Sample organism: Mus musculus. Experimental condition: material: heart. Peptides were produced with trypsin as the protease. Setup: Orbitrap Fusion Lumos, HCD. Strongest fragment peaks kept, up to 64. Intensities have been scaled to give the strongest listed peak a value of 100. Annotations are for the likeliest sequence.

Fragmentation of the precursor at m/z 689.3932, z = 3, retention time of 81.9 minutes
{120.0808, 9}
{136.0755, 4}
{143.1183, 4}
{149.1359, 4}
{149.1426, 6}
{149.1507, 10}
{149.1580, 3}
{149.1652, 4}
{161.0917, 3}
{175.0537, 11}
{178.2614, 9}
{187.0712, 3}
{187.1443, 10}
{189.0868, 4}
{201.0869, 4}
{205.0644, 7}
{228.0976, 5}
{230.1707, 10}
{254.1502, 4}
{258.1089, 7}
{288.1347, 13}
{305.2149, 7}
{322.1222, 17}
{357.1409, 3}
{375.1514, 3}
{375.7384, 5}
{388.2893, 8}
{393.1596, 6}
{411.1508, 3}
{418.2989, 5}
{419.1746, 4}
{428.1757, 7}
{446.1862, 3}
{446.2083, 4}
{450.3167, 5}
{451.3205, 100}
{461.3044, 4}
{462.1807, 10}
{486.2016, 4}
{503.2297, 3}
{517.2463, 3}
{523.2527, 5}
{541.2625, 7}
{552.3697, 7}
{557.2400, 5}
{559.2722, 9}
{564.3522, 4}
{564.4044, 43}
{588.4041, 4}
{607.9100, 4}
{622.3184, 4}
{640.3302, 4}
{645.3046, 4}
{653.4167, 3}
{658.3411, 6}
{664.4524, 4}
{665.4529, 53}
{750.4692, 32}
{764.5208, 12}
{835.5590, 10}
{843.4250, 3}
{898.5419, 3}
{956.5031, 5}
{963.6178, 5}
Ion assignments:
161.0917 a2
187.0712 GE internal
189.0868 b2
201.0869 EA internal
205.0644 M(ox)G internal
228.0976 b3-H2O
258.1089 GEA internal
305.2149 tag ion
357.1409 b4-H2O
375.1514 b4
428.1757 b5-H2O
446.1862 b5
446.2083 QGLM(ox) internal
451.3205 y1
541.2625 b6-H2O
559.2722 b6
564.4044 y2
640.3302 b7-H2O
658.3411 b7
665.4529 y3
764.5208 y4
835.5590 y5
843.4250 b9
956.5031 b10
963.6178 y7
Putative peptide: STGEALVQGLM(ox)GAAVTLK(tmtpro)
Conf.: 90%
Close rivals: none found
Mods: oxidation on M11 and a TMTpro tag on K18
Precursor mass error: +7.9 ppm
Matched intensity: 55%
Bonds covered: 13 of 17
Protein match: Ubiquinone biosynthesis protein COQ9, mitochondrial (Coq9, Q8K1Z0)
Residues: 287-304
Protein's organism: Mus musculus
Neutral mass: 2065.158 Da
Order taken from the database: S1-T2, G3-E4, Q8-G9, G12-A13